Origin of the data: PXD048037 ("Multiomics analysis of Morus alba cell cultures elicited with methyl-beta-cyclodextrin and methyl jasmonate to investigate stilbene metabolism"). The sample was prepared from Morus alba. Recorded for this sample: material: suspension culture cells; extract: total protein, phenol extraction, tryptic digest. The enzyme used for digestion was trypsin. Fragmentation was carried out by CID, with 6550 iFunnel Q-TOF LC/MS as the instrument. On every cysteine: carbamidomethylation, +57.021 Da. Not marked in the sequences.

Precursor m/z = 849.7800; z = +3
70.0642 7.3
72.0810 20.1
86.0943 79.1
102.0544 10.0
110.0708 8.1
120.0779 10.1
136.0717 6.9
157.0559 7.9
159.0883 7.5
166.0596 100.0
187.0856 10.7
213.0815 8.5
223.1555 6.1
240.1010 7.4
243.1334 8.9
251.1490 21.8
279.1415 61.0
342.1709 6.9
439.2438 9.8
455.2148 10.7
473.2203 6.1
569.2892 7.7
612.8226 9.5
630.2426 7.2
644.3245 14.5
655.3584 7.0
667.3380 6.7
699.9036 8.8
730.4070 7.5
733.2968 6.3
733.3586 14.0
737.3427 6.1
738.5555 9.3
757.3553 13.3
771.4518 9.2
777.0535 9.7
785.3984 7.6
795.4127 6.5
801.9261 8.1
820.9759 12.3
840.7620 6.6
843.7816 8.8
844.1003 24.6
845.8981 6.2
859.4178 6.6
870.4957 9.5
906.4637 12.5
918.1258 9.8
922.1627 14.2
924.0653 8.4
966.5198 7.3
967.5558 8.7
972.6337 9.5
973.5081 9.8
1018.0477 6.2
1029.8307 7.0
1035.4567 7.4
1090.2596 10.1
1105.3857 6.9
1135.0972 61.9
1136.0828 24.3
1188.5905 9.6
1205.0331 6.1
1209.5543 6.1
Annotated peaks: none made
Assignment: no peptide assigned
Observed mass: 2546.318 Da